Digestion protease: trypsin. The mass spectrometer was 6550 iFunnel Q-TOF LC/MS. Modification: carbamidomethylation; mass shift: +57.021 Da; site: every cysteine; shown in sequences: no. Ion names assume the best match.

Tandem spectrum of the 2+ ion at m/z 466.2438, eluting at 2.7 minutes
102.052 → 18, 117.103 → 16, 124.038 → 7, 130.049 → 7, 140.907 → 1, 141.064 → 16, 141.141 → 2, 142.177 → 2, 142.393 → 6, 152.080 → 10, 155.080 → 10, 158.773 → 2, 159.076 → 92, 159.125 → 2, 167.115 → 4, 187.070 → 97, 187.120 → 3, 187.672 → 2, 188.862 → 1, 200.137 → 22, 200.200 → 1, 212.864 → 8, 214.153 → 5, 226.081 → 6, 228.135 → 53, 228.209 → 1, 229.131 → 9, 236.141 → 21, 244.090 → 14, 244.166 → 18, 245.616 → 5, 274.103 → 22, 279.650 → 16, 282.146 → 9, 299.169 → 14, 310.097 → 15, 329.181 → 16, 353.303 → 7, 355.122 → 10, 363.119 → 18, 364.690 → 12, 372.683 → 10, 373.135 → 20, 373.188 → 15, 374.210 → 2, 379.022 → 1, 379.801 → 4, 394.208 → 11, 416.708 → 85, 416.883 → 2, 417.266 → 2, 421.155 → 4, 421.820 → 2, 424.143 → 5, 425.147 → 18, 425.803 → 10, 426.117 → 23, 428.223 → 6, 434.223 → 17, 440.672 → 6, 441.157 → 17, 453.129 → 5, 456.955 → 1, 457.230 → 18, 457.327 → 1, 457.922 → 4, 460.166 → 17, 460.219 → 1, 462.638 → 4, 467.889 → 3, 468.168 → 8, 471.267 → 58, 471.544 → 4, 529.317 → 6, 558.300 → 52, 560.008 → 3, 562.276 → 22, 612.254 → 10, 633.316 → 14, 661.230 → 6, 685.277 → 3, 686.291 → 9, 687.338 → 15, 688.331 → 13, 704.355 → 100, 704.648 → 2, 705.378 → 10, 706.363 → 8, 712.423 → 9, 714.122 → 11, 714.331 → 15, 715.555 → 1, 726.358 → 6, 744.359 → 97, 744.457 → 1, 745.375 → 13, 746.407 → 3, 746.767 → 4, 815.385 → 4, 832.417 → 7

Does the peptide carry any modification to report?
Nope.

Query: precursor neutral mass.
From (m/z − 1.00728) × 2 we get 930.473 Da.

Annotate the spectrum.
434.22 = y(4), 562.28 = y(5), 633.32 = y(6), 704.36 = y(7), 832.42 = y(8), 416.71 = y(8)^2, 228.14 = b(2), 299.17 = b(3), 714.33 = b(7), 329.18 = y(3)-H2O, 687.34 = y(7)-NH3, 815.39 = y(8)-NH3, 282.15 = b(3)-NH3, 200.14 = a(2), 457.23 = prec-H2O^2

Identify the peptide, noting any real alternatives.
VQAAQSEAK (confidence 99%)

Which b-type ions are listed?
b2, b3 and b7.

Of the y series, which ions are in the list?
y4, y5, y6, y7 and y8.

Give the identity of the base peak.
The peak at m/z 704.355 is assigned to y(7), which represents the last 7 residues (AAQSEAK), charge 1+.